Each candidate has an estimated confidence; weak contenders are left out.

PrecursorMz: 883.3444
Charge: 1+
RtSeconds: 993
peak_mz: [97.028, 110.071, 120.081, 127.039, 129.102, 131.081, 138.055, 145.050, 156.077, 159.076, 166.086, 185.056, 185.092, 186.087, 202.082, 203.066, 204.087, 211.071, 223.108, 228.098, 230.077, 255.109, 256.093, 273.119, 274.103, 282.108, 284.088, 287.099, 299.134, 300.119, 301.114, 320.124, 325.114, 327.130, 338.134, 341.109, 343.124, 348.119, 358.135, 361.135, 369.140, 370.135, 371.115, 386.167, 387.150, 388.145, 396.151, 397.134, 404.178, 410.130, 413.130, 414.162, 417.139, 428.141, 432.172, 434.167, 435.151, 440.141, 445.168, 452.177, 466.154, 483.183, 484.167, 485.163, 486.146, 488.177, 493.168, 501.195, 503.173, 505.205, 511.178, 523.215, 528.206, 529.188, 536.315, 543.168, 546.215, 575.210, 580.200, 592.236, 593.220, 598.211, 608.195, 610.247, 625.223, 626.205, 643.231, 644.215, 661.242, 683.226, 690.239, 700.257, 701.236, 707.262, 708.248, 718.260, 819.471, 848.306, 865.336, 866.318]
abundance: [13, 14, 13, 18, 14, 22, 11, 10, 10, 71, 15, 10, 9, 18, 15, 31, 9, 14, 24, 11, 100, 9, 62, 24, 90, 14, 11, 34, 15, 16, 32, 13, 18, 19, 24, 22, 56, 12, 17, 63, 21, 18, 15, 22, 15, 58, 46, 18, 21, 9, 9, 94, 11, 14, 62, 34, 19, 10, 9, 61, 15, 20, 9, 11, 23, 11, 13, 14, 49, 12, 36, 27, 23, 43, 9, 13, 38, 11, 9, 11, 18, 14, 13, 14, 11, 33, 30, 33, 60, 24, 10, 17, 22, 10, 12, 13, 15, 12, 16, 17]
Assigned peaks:
166.09 → y1
223.11 → y2
338.13 → y3
452.18 → y4
523.22 → y5
610.25 → y6
159.08 → b2
274.10 → b3
361.14 → b4
432.17 → b5
546.22 → b6
661.24 → b7
718.26 → b8
320.12 → y3-H2O
434.17 → y4-H2O
435.15 → y4-NH3
505.21 → y5-H2O
592.24 → y6-H2O
593.22 → y6-NH3
707.26 → y7-H2O
708.25 → y7-NH3
343.12 → b4-H2O
414.16 → b5-H2O
528.21 → b6-H2O
529.19 → b6-NH3
643.23 → b7-H2O
644.22 → b7-NH3
700.26 → b8-H2O
701.24 → b8-NH3
131.08 → a2
404.18 → a5
865.34 → precursor-H2O
866.32 → precursor-NH3
185.06 → DS-H2O internal
186.09 → AN internal
202.08 → ND-CO internal
203.07 → DS internal
230.08 → ND internal
255.11 → SAN-H2O internal
273.12 → SAN internal
287.10 → NDG internal
301.11 → AND internal
358.14 → ANDG internal
388.15 → DSAN internal
120.08 → imm(F)
Likeliest peptide: SADSANDGF (confidence 0.99)
Mods: none
Mass error: +1.8 ppm
Matched intensity: 61%
Bonds covered: 7 of 8
Order taken from the database: S1-A2

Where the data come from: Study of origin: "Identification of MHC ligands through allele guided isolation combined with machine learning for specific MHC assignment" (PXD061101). The sample originates from Homo sapiens. W6/32 immunoprecipitation of MHC class I from CHAPS lysates, TFA elution, split onto C18 Sep-Pak with 5/20/35/50% ACN or sequential elution, C18 desalting; nanoLC (EASY-nLC 1200, C18-AQ, 44 min) on Orbitrap Exploris 480 / Q Exactive, DDA. Experimental condition: strain: LP-1; material: cell line MHC class I immunopeptides; extract: 35% acetonitrile C18 elution. There was no protease digestion in this experiment. The experiment used HCD for fragmentation.